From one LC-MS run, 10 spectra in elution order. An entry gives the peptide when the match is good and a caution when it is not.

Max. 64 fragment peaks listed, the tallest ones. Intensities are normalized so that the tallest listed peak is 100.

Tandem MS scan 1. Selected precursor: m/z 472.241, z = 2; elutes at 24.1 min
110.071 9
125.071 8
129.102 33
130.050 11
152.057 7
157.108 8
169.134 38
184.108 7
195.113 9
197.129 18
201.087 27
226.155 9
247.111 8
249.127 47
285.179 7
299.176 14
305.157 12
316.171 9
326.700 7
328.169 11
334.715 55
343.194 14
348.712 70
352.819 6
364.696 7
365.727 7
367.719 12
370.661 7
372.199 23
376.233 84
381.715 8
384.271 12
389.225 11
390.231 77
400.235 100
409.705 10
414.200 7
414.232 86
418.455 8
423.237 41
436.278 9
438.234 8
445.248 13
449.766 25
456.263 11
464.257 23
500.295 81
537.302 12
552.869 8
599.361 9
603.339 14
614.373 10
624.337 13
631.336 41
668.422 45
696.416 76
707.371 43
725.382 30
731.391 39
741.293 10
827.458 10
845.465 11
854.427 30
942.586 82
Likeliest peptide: KPPDVSTEA
Reliability: 90%
Other candidates: none
Labelled peaks: b7-H2O+ 707.371, b7+ 725.382, b8+ 854.427, y2-H2O+ 201.087, b6+ 624.337, b5+ 537.302, b2+ 226.155, b4+ 438.234

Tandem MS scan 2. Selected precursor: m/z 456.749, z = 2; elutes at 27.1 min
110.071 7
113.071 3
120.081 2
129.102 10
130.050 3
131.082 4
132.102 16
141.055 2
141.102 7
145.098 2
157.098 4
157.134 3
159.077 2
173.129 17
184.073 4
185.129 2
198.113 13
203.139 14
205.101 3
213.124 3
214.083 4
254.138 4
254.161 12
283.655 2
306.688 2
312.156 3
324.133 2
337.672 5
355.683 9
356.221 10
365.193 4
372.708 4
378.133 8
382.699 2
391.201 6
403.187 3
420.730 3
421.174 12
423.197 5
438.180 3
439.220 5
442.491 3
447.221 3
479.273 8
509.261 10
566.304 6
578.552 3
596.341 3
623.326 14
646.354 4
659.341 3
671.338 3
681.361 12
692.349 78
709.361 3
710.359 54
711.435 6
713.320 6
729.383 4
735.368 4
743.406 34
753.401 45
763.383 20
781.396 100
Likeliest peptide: RPPGASGSAL
Reliability: 99%
Other candidates: none
Labelled peaks: b9+ 781.396, b8-H2O+ 692.349, b8+ 710.359, a9+ 753.401, b9-H2O+ 763.383, y1+ 132.102, b7+ 623.326, y2+ 203.139, b2+ 254.161, b8++ 355.683, b5+ 479.273, b9++ 391.201, b6+ 566.304, AS-CO internal 131.082, y8+ 659.341, b6++ 283.655, AS internal 159.077, y2-H2O+ 185.129

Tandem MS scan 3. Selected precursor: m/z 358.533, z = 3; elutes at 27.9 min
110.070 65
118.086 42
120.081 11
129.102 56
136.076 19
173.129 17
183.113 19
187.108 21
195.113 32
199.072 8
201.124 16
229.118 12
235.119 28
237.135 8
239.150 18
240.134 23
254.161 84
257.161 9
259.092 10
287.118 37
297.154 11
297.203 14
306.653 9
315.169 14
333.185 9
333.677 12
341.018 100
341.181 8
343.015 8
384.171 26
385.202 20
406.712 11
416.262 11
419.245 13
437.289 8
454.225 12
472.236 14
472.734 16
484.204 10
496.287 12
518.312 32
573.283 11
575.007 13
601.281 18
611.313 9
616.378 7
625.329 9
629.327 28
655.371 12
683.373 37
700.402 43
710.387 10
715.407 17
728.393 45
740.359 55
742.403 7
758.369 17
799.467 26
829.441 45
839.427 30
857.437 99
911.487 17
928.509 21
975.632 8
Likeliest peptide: KQKEDVEVV
Reliability: 99%
Other candidates: none
Labelled peaks: b7+ 857.437, b6+ 728.393, a7+ 829.441, a6+ 700.402, y1+ 118.086, b7-H2O+ 839.427, b5+ 629.327, b2-NH3+ 240.134, b2-H2O+ 239.150, b5++ 315.169, b4-H2O+ 496.287, b2-H2O++ 120.081, b6-H2O+ 710.387, b5-NH3++ 306.653, b2+ 257.161, b5-H2O+ 611.313
Probable co-eluting peptide: RPMSESPHM, 3+, precursor 357.83. Ions: b2+ 254.161, y2+ 287.118, y3+ 384.171, b3+ 385.202, b4+ 472.236, b5+ 601.281

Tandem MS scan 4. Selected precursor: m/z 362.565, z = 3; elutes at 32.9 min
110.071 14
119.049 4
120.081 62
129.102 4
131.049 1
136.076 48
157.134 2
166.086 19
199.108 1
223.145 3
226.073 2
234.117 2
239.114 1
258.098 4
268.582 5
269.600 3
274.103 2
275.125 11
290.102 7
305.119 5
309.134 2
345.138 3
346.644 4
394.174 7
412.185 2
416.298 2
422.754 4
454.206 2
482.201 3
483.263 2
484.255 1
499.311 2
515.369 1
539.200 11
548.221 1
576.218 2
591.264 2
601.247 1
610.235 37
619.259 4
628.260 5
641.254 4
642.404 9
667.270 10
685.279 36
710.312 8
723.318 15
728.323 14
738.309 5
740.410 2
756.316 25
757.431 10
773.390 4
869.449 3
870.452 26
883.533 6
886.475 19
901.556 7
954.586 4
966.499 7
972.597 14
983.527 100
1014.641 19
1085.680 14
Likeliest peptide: ALRETVRKL
Reliability: 90%
Other candidates: none
Labelled peaks: y8+ 1014.641, parent+ 1085.680, y7+ 901.556, b8+ 954.586, y8-NH3++ 499.311, y3+ 416.298, a2+ 157.134, y4+ 515.369
Probable co-eluting peptide: HHHTDGAYF, 3+, precursor 362.16. Ions: y1+ 166.086, b2+ 275.125, b3+ 412.185, b5+ 628.260, b6+ 685.279, b7+ 756.316

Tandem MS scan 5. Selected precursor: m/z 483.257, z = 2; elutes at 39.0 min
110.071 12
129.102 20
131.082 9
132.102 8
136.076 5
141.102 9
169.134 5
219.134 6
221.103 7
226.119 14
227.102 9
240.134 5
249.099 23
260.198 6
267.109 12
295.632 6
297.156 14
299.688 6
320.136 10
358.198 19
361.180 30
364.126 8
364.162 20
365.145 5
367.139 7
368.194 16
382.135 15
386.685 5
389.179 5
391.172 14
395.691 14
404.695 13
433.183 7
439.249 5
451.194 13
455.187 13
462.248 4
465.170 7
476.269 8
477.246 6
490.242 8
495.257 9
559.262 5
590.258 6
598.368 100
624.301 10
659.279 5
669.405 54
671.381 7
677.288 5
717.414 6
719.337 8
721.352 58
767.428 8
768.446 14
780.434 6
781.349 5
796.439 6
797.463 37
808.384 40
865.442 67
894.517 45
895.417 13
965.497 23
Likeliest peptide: [Gln->pyro-Glu]-QHAAVSEKL
Reliability: 90%
Other candidates: none
Labelled peaks: b2+ 249.099, b4+ 391.172, Imm-H 110.071, b3+ 320.136, b5+ 490.242, y4+ 476.269, y1+ 132.102, a2+ 221.103, y2+ 260.198, y7+ 717.414, b6-H2O+ 559.262, a5+ 462.248
Probable co-eluting peptide: ASSPEHPEL, 2+, precursor 483.73. Ions: y3+ 358.198, y4+ 495.257, y5+ 624.301, y6+ 721.352, y7+ 808.384, y8+ 895.417

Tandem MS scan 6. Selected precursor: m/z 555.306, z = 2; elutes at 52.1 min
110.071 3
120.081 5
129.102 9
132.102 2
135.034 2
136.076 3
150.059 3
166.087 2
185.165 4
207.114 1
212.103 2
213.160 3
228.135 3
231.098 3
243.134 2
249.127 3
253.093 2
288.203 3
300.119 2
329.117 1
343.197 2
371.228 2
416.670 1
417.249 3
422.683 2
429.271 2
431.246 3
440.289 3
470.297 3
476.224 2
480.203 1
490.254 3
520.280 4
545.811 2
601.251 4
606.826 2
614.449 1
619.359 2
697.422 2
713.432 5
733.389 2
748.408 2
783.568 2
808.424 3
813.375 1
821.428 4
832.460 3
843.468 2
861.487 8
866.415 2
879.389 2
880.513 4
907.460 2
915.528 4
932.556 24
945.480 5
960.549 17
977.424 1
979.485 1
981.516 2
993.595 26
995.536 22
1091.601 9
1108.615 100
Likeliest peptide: KSFQKELVM
Reliability: 80%
Other candidates: KFKETNLVM, probability 10%
More than one peptide fits the precursor and some of the fragments.
Labelled peaks, taking the likeliest candidate: a8+ 932.556, b8+ 960.549, b7+ 861.487, Imm-F 120.081, b7++ 431.246, y2+ 249.127, y1+ 150.059, y8+ 981.516, b5+ 619.359, b7-H2O+ 843.468, b6+ 748.408

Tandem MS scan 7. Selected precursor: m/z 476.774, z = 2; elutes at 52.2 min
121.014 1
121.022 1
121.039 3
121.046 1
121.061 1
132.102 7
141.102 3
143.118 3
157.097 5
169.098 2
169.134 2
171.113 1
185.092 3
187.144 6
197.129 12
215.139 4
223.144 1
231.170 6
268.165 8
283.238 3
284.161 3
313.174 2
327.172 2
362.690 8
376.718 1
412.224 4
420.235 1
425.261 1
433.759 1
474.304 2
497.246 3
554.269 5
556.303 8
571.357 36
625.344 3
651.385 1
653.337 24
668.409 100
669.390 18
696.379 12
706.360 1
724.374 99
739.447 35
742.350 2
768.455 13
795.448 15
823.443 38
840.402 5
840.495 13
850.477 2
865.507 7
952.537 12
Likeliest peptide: SPVLMRHL
Reliability: 90%
Other candidates: none
Labelled peaks: y5+ 669.390, y6+ 768.455, parent+ 952.537, y4+ 556.303, y7+ 865.507, y1+ 132.102, a2+ 157.097, b2+ 185.092, b3+ 284.161, y3+ 425.261
Probable co-eluting peptide: ITAPPSRVL, 2+, precursor 477.29. Ions: b2+ 215.139, y2+ 231.170, y4+ 474.304, y5+ 571.357, y6+ 668.409, y7+ 739.447, y8+ 840.495

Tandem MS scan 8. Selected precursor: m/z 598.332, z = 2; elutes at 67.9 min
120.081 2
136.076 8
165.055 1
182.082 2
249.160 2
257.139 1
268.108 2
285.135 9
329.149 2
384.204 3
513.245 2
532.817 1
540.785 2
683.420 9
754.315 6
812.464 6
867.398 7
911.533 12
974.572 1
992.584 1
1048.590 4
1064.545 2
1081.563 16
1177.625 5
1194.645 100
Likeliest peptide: FHVEPGLQRL
Reliability: 99%
Other candidates: none
Labelled peaks: y8+ 911.533, y6+ 683.420, b2+ 285.135, y7+ 812.464, y9+ 1048.590, b3+ 384.204, b4+ 513.245, Imm-F 120.081, a2+ 257.139

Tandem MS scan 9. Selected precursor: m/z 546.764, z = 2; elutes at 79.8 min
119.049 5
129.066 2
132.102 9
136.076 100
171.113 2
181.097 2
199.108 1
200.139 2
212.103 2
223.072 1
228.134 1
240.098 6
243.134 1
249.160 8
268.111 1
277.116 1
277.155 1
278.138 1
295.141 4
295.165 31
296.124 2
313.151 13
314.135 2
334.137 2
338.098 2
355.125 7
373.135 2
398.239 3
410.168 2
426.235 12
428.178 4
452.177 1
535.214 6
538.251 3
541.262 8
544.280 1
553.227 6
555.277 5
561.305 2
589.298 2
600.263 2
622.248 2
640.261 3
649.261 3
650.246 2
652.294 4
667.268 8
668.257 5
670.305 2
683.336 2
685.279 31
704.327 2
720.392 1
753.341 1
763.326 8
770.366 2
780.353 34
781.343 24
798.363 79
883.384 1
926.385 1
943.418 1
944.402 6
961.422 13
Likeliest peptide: EQDPTNLYI
Reliability: 99%
Other candidates: none
Labelled peaks: Imm-Y 136.076, b7+ 798.363, b7-H2O+ 780.353, y2+ 295.165, b6+ 685.279, b7-NH3+ 781.343, PTN internal 313.151, b8+ 961.422, PTNL internal 426.235, y1+ 132.102, b6-H2O+ 667.268, b3-H2O+ 355.125, b2-H2O+ 240.098, b8-NH3+ 944.402, b5-H2O+ 553.227, b6-NH3+ 668.257, PTN-H2O internal 295.141, DPTN internal 428.178, parent-NH3++ 538.251, DPT internal 314.135, PTNLY internal 589.298, a7+ 770.366, DPT-H2O internal 296.124, PT-CO internal 171.113, PT-H2O internal 181.097, NL-CO internal 200.139, b3+ 373.135, PT internal 199.108, b4-H2O+ 452.177, y2-H2O+ 277.155, NL internal 228.134, y6+ 720.392, b8-H2O+ 943.418

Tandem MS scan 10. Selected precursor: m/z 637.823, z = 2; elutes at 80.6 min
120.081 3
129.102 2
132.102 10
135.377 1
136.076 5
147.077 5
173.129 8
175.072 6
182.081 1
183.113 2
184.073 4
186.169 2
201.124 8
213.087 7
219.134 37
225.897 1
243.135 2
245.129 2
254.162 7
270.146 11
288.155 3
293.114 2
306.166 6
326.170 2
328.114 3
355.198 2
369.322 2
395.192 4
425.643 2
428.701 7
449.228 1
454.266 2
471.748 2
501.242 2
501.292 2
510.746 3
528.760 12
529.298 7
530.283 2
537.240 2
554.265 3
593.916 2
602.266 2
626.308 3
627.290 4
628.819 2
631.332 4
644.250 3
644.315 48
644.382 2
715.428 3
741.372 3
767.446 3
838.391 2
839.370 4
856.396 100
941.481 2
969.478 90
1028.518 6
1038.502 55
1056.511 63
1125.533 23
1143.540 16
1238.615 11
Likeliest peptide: RPFQDPDLSSL
Reliability: 99%
Other candidates: none
Labelled peaks: b7+ 856.396, b8+ 969.478, b9+ 1056.511, b9-H2O+ 1038.502, b5+ 644.315, y2+ 219.134, b10-H2O+ 1125.533, b10+ 1143.540, b9++ 528.760, y1+ 132.102, y2-H2O+ 201.124, DP internal 213.087, b2+ 254.162, b7++ 428.701, y3+ 306.166, a9+ 1028.518, SS internal 175.072, SS-CO internal 147.077, b7-NH3+ 839.370, b5-NH3+ 627.290, y6+ 631.332, DPD internal 328.114, y3-H2O+ 288.155, Imm-F 120.081, b5-H2O+ 626.308, b6+ 741.372, b7-H2O+ 838.391, a8+ 941.481, parent-H2O++ 628.819, PDL internal 326.170, PF internal 245.129

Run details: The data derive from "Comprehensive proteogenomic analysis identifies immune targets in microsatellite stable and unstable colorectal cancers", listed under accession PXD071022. organism=Homo sapiens. The analysis was done without digesting the sample with a protease. Analysis was carried out on Orbitrap Ascend.